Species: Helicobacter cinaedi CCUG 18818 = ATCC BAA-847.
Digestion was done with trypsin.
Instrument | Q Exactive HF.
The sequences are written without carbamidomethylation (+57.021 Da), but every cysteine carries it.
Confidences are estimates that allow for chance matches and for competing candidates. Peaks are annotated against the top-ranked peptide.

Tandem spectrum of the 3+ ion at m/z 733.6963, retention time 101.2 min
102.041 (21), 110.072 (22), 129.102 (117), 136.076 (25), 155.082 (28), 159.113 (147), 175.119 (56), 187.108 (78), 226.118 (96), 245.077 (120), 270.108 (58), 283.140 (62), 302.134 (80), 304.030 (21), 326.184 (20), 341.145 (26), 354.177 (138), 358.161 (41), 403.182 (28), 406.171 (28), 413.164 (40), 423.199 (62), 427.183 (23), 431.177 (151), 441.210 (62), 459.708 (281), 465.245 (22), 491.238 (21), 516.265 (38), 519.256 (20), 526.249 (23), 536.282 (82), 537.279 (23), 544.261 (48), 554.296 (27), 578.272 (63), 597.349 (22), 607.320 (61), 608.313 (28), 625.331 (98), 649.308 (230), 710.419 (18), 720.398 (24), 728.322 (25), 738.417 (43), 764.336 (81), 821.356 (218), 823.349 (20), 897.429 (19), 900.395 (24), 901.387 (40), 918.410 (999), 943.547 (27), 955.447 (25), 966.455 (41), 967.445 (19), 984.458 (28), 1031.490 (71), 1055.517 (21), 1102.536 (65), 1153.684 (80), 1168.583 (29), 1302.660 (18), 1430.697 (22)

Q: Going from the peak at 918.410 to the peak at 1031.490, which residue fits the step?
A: The peaks are 113.080 apart, matching leucine or isoleucine (L/I) with residue mass 113.084.

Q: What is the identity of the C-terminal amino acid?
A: That is arginine (R).

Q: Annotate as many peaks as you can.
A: 175.12: y1, 491.24: y4, 578.27: y5, 649.31: y6, 764.34: y7, 821.36: y8, 918.41: y9, 459.71: y9++, 1031.49: y10, 1102.54: y11, 608.31: y12++, 1430.70: y15, 187.11: b2, 302.13: b3, 431.18: b4, 544.26: b5, 897.43: b9, 984.46: b10, 1168.58: b12, 900.40: y9-H2O, 901.39: y9-NH3, 413.16: b4-H2O, 526.25: b5-H2O, 966.46: b10-H2O, 967.45: b10-NH3, 159.11: a2, 403.18: a4, 516.27: a5, 155.08: int(PG), 226.12: int(PQ), 245.08: int(DE), 270.11: int(PGD), 283.14: int(PQG), 341.15: int(PGDA), 354.18: int(PQGA), 358.16: int(DEI), 441.21: int(PQGAS), 554.30: int(PQGASI)

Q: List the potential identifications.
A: SVDEIPQGASIAIPGDASNMAR
Assignment confidence: near certain, 99%

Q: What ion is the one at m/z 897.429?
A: The peak at m/z 897.429 comes from b9, that is, the first 9 residues (SVDEIPQGA), charge 1+.

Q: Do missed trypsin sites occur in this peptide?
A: None.

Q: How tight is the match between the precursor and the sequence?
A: theoretical_mz=733.6952; error=+1.5 ppm.

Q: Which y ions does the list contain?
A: y1, y4, y5, y6, y7, y8, y9, y10, y11, y12 and y15.